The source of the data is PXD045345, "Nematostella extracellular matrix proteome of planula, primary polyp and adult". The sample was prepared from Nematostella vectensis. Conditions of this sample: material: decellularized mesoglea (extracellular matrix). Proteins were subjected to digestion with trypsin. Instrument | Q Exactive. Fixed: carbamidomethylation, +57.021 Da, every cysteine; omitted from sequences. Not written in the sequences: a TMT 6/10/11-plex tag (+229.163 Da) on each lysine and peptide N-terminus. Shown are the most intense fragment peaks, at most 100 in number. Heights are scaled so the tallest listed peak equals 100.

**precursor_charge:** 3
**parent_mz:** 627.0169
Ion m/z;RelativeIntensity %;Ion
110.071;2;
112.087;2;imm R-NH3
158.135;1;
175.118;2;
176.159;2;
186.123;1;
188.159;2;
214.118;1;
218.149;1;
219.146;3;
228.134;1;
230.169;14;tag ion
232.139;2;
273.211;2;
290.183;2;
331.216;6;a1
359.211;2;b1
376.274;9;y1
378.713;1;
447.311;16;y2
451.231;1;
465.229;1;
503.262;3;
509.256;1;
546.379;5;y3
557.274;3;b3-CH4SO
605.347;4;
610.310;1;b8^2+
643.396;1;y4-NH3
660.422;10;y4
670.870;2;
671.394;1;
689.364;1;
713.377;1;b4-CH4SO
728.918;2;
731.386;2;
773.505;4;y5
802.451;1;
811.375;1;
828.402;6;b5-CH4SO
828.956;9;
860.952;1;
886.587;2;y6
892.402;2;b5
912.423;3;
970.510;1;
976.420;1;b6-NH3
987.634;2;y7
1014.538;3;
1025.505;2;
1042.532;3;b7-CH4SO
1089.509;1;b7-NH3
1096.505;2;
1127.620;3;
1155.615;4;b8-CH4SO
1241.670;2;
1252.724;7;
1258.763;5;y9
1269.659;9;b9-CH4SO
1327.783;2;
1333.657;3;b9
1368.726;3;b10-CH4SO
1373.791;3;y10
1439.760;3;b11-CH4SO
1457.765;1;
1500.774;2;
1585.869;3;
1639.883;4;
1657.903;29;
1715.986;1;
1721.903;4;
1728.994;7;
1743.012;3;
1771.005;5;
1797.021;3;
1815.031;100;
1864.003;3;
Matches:
#1 EM(ox)DRDTLINVAK (very strong)
Protein match: Uncharacterized protein (NEMVEDRAFT_v1g160314, A7RLY5)
Position in protein: 142-153
Taxon: Nematostella vectensis
Precursor neutral mass: 1878.029 Da